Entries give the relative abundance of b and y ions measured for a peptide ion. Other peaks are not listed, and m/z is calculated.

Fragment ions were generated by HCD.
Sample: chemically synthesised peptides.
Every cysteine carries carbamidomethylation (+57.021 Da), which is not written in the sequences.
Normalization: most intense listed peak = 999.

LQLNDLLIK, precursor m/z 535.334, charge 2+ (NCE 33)
147.113 <87> <y1>;
242.150 <739> <b2>;
260.197 <3> <y2>;
355.234 <59> <b3>;
414.763 <8> <y7++>;
697.388 <15> <b6>;
715.435 <999> <y6>;
810.472 <21> <b7>;
828.519 <285> <y7>;
956.578 <603> <y8>

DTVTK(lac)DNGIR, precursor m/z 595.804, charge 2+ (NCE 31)
175.119 <999> <y1>;
217.082 <119> <b2>;
288.203 <36> <y2>;
309.161 <29> <b5++>;
345.224 <49> <y3>;
387.709 <23> <y6++>;
417.198 <62> <b4>;
438.233 <123> <y7++>;
452.206 <10> <b8++>;
459.267 <107> <y4>;
487.767 <9> <y8++>;
574.294 <228> <y5>;
617.314 <11> <b5>;
774.410 <131> <y6>;
846.384 <38> <b7>;
875.458 <357> <y7>;
974.527 <104> <y8>

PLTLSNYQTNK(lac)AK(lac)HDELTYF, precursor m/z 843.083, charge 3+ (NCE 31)
166.086 <999> <y1>;
211.144 <467> <b2>;
312.192 <530> <b3>;
329.150 <995> <y2>;
425.276 <207> <b4>;
430.197 <109> <y3>;
512.308 <143> <b5>;
543.281 <5> <y4>;
562.767 <3> <y8++>;
598.285 <58> <y9++>;
626.351 <168> <b6>;
666.843 <128> <b11++>;
672.324 <45> <y5>;
702.362 <49> <b12++>;
755.365 <48> <y11++>;
789.414 <135> <b7>;
802.420 <76> <b13++>;
869.918 <13> <y13++>;
870.949 <24> <b14++>;
917.473 <92> <b8>;
924.410 <13> <y7>;
928.463 <137> <b15++>;
992.984 <244> <b16++>;
1018.520 <69> <b9>;
1049.526 <91> <b17++>;
1051.987 <6> <y16++>;
1100.050 <34> <b18++>;
1124.526 <12> <y8>;
1132.563 <27> <b10>;
1181.582 <91> <b19++>;
1195.563 <6> <y9>;
1332.679 <33> <b11>;
1395.679 <3> <y10>;
1403.717 <13> <b12>

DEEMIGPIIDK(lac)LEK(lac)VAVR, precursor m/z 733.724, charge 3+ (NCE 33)
175.119 <999> <y1>;
245.077 <336> <b2>;
274.187 <87> <y2>;
345.224 <169> <y3>;
374.119 <338> <b3>;
444.293 <139> <y4>;
505.160 <154> <b4>;
644.409 <109> <y5>;
773.452 <298> <y6>;
886.536 <150> <y7>;
1086.652 <81> <y8>;
1201.679 <187> <y9>;
1314.763 <89> <y10>

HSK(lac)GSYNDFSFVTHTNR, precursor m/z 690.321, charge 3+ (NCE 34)
175.119 <898> <y1>;
225.098 <218> <b2>;
264.138 <204> <y4++>;
289.162 <59> <y2>;
314.662 <188> <y5++>;
390.210 <212> <y3>;
425.214 <162> <b3>;
481.204 <285> <b8++>;
481.246 <76> <y8++>;
482.236 <122> <b4>;
527.268 <422> <y4>;
554.780 <74> <y9++>;
569.268 <289> <b5>;
628.316 <999> <y5>;
727.385 <567> <y6>;
732.331 <212> <b6>;
846.374 <210> <b7>;
874.453 <540> <y7>;
961.401 <703> <b8>;
961.485 <573> <y8>;
1108.553 <161> <y9>;
1195.501 <170> <b10>;
1223.580 <113> <y10>;
1342.570 <97> <b11>

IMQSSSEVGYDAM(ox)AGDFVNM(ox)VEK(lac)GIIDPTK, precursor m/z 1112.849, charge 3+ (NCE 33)
147.113 <121> <y1>;
245.132 <107> <b2>;
248.160 <194> <y2>;
345.213 <999> <y3>;
373.190 <100> <b3>;
460.240 <512> <y4>;
573.324 <270> <y5>;
686.408 <70> <y6>;
743.430 <444> <y7>;
763.329 <136> <b7>;
862.398 <190> <b8>;
943.546 <363> <y8>;
1072.589 <452> <y9>;
1171.657 <420> <y10>;
1197.509 <98> <b11>;
1268.546 <114> <b12>;
1318.692 <79> <y11>;
1382.611 <150> <b25++>;
1432.735 <384> <y12>

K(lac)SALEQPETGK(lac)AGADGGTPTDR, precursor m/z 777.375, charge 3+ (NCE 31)
175.119 <999> <y1>;
244.627 <86> <y4++>;
290.146 <44> <y2>;
301.163 <60> <b5++>;
359.193 <320> <b3>;
391.194 <57> <y3>;
472.277 <155> <b4>;
488.246 <352> <y4>;
589.294 <22> <y5>;
609.291 <21> <y12++>;
646.315 <283> <y6>;
657.333 <54> <b11++>;
703.337 <439> <y7>;
729.378 <279> <b6>;
801.374 <334> <y16++>;
818.364 <198> <y8>;
889.401 <35> <y9>;
946.422 <786> <y10>;
955.473 <22> <b8>;
1017.460 <369> <y11>;
1056.521 <104> <b9>;
1065.501 <18> <y21++>;
1113.542 <13> <b10>;
1217.576 <31> <y12>;
1274.597 <29> <y13>;
1375.645 <70> <y14>

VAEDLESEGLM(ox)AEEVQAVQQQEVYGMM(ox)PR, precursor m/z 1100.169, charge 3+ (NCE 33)
171.113 <310> <b2>;
175.119 <421> <y1>;
272.172 <719> <y2>;
415.182 <192> <b4>;
419.207 <292> <y3>;
528.266 <174> <b5>;
550.248 <236> <y4>;
607.269 <725> <y5>;
657.309 <269> <b6>;
744.341 <119> <b7>;
770.332 <999> <y6>;
869.401 <485> <y7>;
873.384 <199> <b8>;
930.405 <261> <b9>;
998.443 <620> <y8>;
1043.489 <319> <b10>;
1126.502 <481> <y9>;
1128.508 <179> <y19++>;
1254.561 <342> <y10>;
1382.619 <604> <y11>;
1481.688 <179> <y12>

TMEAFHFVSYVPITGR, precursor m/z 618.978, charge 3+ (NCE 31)
175.119 <225> <y1>;
232.140 <31> <y2>;
233.095 <92> <b2>;
272.166 <243> <y5++>;
321.700 <5> <y6++>;
333.188 <103> <y3>;
403.232 <11> <y7++>;
432.689 <13> <b7++>;
433.175 <6> <b4>;
446.272 <104> <y4>;
543.325 <999> <y5>;
580.244 <1> <b5>;
607.271 <13> <b10++>;
638.346 <12> <y11++>;
642.393 <66> <y6>;
717.302 <37> <b6>;
747.399 <12> <y13++>;
761.874 <4> <b13++>;
811.920 <25> <y14++>;
864.371 <41> <b7>;
892.489 <75> <y8>;
963.439 <81> <b8>;
991.557 <70> <y9>;
1050.471 <66> <b9>;
1138.625 <40> <y10>;
1213.535 <49> <b10>;
1275.684 <17> <y11>;
1312.603 <23> <b11>

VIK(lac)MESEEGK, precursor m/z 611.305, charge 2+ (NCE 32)
147.113 <195> <y1>;
204.134 <222> <y2>;
213.160 <194> <b2>;
333.177 <152> <y3>;
337.183 <9> <b5++>;
380.699 <4> <b6++>;
413.276 <208> <b3>;
462.219 <61> <y4>;
505.229 <261> <y8++>;
538.252 <5> <b9++>;
544.316 <8> <b4>;
549.251 <246> <y5>;
561.771 <127> <y9++>;
673.359 <2> <b5>;
678.294 <327> <y6>;
760.391 <8> <b6>;
809.335 <759> <y7>;
1009.451 <999> <y8>;
1075.498 <13> <b9>;
1122.535 <92> <y9>

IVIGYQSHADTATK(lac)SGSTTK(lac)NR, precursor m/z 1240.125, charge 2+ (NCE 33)
175.119 <264> <y1>;
213.160 <828> <b2>;
383.265 <217> <b4>;
835.427 <769> <y7>;
859.919 <389> <y15++>;
898.478 <330> <b8>;
922.459 <999> <y8>;
1084.542 <317> <b10>;
1122.575 <796> <y9>;
1223.623 <821> <y10>;
1294.660 <570> <y11>;
1395.707 <832> <y12>;
1510.734 <808> <y13>;
1581.771 <949> <y14>;
1718.830 <448> <y15>;
1805.862 <358> <y16>

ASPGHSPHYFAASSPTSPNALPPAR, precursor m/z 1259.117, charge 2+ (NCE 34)
175.119 <150> <y1>;
440.262 <999> <y4>;
450.210 <203> <b5>;
537.242 <294> <b6>;
835.478 <212> <y8>;
934.417 <196> <b9>;
942.474 <144> <y18++>;
1081.485 <122> <b10>;
1103.045 <95> <y21++>;
1120.611 <530> <y11>;
1152.522 <111> <b11>;
1180.083 <733> <y23++>;
1207.643 <293> <y12>;
1294.675 <484> <y13>;
1365.712 <445> <y14>;
1436.749 <579> <y15>;
1583.818 <557> <y16>;
1746.881 <278> <y17>;
1883.940 <97> <y18>;
1980.993 <403> <y19>

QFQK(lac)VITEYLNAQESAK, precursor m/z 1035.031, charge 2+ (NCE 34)
147.113 <213> <y1>;
218.150 <115> <y2>;
276.134 <290> <b2>;
305.182 <272> <y3>;
404.193 <737> <b3>;
434.225 <329> <y4>;
562.283 <329> <y5>;
604.309 <317> <b4>;
605.311 <111> <b9++>;
633.320 <559> <y6>;
703.377 <171> <b5>;
747.363 <595> <y7>;
860.447 <529> <y8>;
1023.511 <535> <y9>;
1152.553 <350> <y10>;
1253.601 <999> <y11>;
1366.685 <919> <y12>;
1465.753 <451> <y13>;
1665.869 <122> <y14>